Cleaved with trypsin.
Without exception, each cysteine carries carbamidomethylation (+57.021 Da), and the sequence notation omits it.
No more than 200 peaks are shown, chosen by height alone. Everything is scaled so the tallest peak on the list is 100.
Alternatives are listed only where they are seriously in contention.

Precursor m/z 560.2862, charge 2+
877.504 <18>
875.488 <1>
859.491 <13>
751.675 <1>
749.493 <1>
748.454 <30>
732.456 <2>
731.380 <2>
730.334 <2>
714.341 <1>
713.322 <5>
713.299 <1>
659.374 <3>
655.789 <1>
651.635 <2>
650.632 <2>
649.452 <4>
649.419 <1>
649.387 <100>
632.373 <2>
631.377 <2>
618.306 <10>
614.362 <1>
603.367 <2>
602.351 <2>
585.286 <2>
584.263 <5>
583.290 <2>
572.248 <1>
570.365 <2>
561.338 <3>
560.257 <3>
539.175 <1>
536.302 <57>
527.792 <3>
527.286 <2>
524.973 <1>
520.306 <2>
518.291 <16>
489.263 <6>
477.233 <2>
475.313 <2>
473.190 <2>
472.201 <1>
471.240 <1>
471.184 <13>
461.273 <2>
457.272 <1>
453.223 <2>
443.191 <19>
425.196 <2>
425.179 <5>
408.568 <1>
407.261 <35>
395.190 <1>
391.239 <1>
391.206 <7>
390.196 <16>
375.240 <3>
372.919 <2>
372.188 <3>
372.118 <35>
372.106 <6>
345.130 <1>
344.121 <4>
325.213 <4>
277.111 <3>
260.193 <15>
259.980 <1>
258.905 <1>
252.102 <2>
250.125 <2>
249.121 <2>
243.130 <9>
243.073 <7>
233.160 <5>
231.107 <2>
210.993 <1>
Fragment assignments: b2 at 243.073, LE internal at 243.130, y2 at 260.193, a3 at 344.121, b3 at 372.118, LEF-H2O internal at 372.188, LEF internal at 390.196, y3 at 407.261, a4 at 443.191, b4 at 471.184, EVLE internal at 471.240, VLEF internal at 489.263, y4-H2O at 518.291, y4 at 536.302, b5 at 584.263, y5-H2O at 631.377, y5 at 649.387, b6 at 713.322, y6 at 748.454, y7-H2O at 859.491, y7 at 877.504
Assignment: (pyro)-QMEVLEFIK
Probability correct: 99%
Elemental formula: C52H82N10O15S
Calculated monoisotopic mass: 1118.5682 Da
Bonds covered: 6 of 8
Neutral mass: 1118.558 Da